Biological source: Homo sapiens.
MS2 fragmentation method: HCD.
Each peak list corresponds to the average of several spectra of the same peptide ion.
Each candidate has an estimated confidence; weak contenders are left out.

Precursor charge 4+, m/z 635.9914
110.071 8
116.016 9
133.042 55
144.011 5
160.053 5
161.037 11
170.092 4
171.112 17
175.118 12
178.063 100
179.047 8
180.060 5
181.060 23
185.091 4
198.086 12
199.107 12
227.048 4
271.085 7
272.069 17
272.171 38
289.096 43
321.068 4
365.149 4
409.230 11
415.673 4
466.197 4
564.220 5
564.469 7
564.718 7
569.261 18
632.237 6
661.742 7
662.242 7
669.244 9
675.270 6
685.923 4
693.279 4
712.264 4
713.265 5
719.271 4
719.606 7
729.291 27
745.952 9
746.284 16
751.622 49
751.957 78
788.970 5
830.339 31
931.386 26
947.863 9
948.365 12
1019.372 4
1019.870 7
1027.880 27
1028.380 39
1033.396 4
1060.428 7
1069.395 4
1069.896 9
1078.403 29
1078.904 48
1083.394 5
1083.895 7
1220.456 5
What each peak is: 175.118 y1 +R; 272.171 y2 +P; 409.230 y3 +H; 569.261 y4 +C[+57.0215]; 729.291 y5 +C[+57.0215]; 365.149 y5 2+; 830.339 y6 +T; 415.673 y6 2+; 931.386 y7 +T; 466.197 y7 2+; 1220.456 y9 +C[+57.0215]E; 947.863 y14 2+; 1027.880 y15 2+ +C[+57.0215]; 1078.403 y16 2+ +T; 719.271 y16 3+; 751.622 y17 3+ +P; 289.096 b2 +C[+57.0215]Q; 712.264 y5-NH3; 1019.372 y15-NH3 2+; 1069.395 y16-H2O 2+; 1069.896 y16-NH3 2+; 271.085 b2-H2O; 272.069 b2-NH3; 133.042 a1; 171.112 int(PT-CO); 199.107 int(PT); 321.068 int(C[+57.0215]C[+57.0215]); 675.270 int(PTC[+57.0215]C[+57.0215]R); 110.071 imm H; 719.606 y16 3+ isotope; 751.957 y17 3+ isotope; 948.365 y14 2+ isotope; 1019.870 y15-NH3 2+ isotope; 1028.380 y15 2+ isotope; 1078.904 y16 2+ isotope
Candidate: C[+57.0215]QPTC[+57.0215]C[+57.0215]RPTC[+57.0215]C[+57.0215]ETTC[+57.0215]C[+57.0215]HPR
P(correct): 0.99
Formula: C94H153N35O34S7; Theoretical neutral mass: 2539.9364 Da; Explained intensity: 69%; Backbone bonds with an ion: 12 of 18; Protein: Keratin-associated protein 4-7 (KRTAP4-7, Q9BYR0); Stretches of unproven order: C1-Q2, C6-C10, C11-E12